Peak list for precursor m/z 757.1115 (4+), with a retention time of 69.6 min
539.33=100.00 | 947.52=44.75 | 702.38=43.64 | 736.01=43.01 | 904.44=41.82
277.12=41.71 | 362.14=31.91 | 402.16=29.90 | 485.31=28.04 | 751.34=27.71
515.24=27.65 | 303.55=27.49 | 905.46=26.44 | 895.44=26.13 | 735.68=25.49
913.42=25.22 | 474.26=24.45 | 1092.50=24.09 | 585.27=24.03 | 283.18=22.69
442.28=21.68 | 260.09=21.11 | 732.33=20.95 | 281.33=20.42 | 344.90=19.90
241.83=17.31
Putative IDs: {"SGDAAIVDMVPGKPM[+15.9949]C[+71.0371]VESFSDYPPLGR": 0.45, "SGDAAIVDM[+15.9949]VPGKPMC[+71.0371]VESFSDYPPLGR": 0.45}
Same sequence; the site is what is uncertain.
Peak assignments for the leading candidate: y(5) at 539.33 | y(6) at 702.38 | y(8) at 904.44 | b(5) at 402.16 | b(6) at 515.24 | PGK internal at 283.18 | y(4) at 442.28 | b(3) at 260.09

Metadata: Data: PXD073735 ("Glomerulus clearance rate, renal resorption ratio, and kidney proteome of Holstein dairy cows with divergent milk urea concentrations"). Derived from Bos taurus. Experimental condition: strain: German Holstein; material: kidney cortex and medulla; medium: total mixed ration, 15% crude protein. Cleaved with trypsin. Spectra from Q Exactive HF.